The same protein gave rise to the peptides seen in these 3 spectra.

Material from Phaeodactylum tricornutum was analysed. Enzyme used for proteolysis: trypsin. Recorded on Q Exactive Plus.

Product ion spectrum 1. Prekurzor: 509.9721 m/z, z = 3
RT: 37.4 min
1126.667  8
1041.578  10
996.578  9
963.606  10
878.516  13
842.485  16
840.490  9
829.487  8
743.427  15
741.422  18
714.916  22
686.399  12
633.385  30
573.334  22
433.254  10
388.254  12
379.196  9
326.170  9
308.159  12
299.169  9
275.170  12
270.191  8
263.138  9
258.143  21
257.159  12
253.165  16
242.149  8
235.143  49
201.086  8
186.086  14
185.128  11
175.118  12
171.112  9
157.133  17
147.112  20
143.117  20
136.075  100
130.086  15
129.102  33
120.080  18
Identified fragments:
* 147.112 = y1 +K
* 275.170 = y2 +Q
* 388.254 = y3 +L
* 573.334 = y5 +GQ
* 996.578 = y10
* 633.385 = y12++ +LR
* 714.916 = y13++ +Y
* 263.138 = b2 +VY
* 686.399 = b6
* 842.485 = b8 +VG
* 129.102 = y1-H2O
* 130.086 = y1-NH3
* 257.159 = y2-H2O
* 258.143 = y2-NH3
* 235.143 = a2
* 143.117 = int GI-CO
* 171.112 = int GI
* 186.086 = int GQ
* 242.149 = int QL
* 270.191 = int LR
* 299.169 = int IGQ
* 433.254 = int YLR
* 136.075 = imm(Y)
Candidate peptides:
- VYLRPGVGIGQLQK | 99%

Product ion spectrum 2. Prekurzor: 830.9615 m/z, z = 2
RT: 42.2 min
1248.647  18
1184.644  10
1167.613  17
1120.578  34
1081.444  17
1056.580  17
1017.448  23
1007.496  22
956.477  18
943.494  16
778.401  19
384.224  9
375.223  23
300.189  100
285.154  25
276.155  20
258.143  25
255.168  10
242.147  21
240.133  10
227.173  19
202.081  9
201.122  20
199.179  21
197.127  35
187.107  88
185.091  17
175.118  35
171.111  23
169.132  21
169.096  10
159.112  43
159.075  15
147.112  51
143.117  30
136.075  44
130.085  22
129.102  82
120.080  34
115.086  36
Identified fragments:
* 147.112 = y1 +K
* 276.155 = y2 +E
* 375.223 = y3 +V
* 1007.496 = y8
* 1120.578 = y9 +L
* 1248.647 = y10 +Q
* 187.107 = b2 +SV
* 300.189 = b3 +L
* 129.102 = y1-H2O
* 130.085 = y1-NH3
* 258.143 = y2-H2O
* 1056.580 = y9-CH4SO
* 1184.644 = y10-CH4SO
* 169.096 = b2-H2O
* 159.112 = a2
* 199.179 = int LI-CO
* 227.173 = int LI
* 242.147 = int IQ
Candidate peptides:
- SVLIQLEEM(ox)KVVEK | 99%

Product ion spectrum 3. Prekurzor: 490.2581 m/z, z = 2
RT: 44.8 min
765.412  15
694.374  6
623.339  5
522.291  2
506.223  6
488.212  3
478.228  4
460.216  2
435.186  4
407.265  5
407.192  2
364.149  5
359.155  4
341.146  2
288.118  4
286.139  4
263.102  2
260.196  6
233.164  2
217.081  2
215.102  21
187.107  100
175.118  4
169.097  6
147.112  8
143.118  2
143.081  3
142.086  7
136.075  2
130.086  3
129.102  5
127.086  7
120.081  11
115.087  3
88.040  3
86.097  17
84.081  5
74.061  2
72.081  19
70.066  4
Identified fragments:
* 147.112 = y1 +K
* 260.196 = y2 +I
* 407.265 = y3 +F
* 522.291 = y4 +D
* 623.339 = y5 +T
* 694.374 = y6 +A
* 765.412 = y7 +A
* 215.102 = b2 +DV
* 286.139 = b3 +A
* 129.102 = y1-H2O
* 130.086 = y1-NH3
* 88.040 = a1
* 187.107 = a2
* 115.087 = int AA-CO
* 143.081 = int AA
* 217.081 = int TD
* 263.102 = int DF
* 288.118 = int ATD
* 359.155 = int AATD
* 364.149 = int TDF
* 435.186 = int ATDF
* 72.081 = imm(V)
* 74.061 = imm(T)
* 84.081 = imm(K-NH3)
* 86.097 = imm(L/I)
* 120.081 = imm(F)
Candidate peptides:
- DVAATDFIK | 99%

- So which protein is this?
  40S ribosomal protein S19 (PTTT1_LOCUS40327, A0A8J9X714).

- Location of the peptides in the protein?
  DVAATDFIK (12-20), VYLRPGVGIGQLQK (68-81), SVLIQLEEMKVVEK (106-119).

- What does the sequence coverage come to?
  37/152 residues (24%).